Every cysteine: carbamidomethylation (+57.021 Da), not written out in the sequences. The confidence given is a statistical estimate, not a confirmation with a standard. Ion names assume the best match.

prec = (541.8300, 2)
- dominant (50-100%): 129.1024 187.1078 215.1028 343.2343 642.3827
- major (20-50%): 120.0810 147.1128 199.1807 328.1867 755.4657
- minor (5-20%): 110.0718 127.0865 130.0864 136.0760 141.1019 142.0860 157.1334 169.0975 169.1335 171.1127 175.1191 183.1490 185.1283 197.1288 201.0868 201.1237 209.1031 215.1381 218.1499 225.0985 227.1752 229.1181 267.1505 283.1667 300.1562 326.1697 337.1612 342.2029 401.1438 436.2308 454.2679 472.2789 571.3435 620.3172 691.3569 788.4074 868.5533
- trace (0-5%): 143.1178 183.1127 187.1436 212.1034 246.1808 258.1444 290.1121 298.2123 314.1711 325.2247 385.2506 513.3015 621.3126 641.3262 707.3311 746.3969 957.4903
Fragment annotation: y1 147.11, y2 246.18, y3 343.23, y4 472.28, y5 571.34, y6 642.38, y7 755.47, y8 868.55, b2 215.10, b3 328.19, y1-H2O 129.10, y1-NH3 130.09, y3-H2O 325.22, y4-H2O 454.27, a2 187.11, internal AV-CO 143.12, internal IA-CO 157.13, internal PV-CO 169.13, internal AV 171.11, internal IA 185.13, internal PV 197.13, internal LI-CO 199.18, internal VE-CO 201.12, internal LI 227.18, internal VE 229.12, internal LIA 298.21, internal AVE 300.16, internal VEP 326.17
Top candidate: DVLIAVEPVK (0.90)
Mods: none
Formula: C50H87N11O15
Monoisotopic mass: 1081.6383 Da
Precursor mass error: +6.6 ppm
Bond coverage: 8 of 9
From protein: N-acetylgalactosamine kinase (GALK2, Q01415)
Taxon: Homo sapiens
Precursor neutral mass: 1081.645 Da
Order not shown by the fragments: D1-V2

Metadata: The sample originates from Homo sapiens. Spectra were acquired by HCD fragmentation.